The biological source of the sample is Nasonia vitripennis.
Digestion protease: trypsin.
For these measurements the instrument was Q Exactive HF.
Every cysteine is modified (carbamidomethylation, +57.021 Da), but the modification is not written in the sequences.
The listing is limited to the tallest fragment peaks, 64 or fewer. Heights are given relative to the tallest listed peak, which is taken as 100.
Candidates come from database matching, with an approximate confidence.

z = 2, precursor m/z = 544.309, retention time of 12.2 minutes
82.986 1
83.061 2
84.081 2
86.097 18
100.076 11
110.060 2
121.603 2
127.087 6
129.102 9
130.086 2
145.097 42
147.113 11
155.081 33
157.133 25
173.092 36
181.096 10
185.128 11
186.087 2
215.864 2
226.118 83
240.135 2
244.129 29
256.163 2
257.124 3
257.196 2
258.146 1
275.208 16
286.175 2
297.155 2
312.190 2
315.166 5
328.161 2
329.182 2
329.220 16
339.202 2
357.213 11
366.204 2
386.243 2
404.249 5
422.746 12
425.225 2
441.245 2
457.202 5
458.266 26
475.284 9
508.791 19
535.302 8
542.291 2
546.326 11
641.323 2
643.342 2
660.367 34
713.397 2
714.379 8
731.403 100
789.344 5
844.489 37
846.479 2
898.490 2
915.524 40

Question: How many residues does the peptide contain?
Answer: The peptide has 11 residues.

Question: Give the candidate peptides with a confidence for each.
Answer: ATAIANAAEKK (confidence 99%)

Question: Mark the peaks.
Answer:
84.081	Imm-K-NH3
86.097	Imm-L/I
129.102	y1-H2O
130.086	y1-NH3
145.097	a2
147.113	y1
155.081	b2-H2O
157.133	AI-CO internal
173.092	b2
185.128	AI internal
186.087	AN internal
226.118	b3-H2O
240.135	EK-H2O internal
244.129	b3
256.163	AIA internal
257.124	ANA internal
257.196	y2-H2O
258.146	EK internal
275.208	y2
286.175	TAI internal
328.161	ANAA internal
329.182	AEK internal
329.220	a4
339.202	b4-H2O
357.213	b4
366.204	y7²⁺
386.243	y3-H2O
404.249	y3
422.746	y8²⁺
458.266	y9²⁺
475.284	y4
508.791	y10²⁺
535.302	parent-H2O²⁺
542.291	b6
546.326	y5
643.342	y6-NH3
660.367	y6
713.397	y7-H2O
714.379	y7-NH3
731.403	y7
844.489	y8
898.490	y9-NH3
915.524	y9

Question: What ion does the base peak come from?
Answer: The ion y7 gives the peak at m/z 731.403; it corresponds to the last 7 residues (ANAAEKK), charge 1+.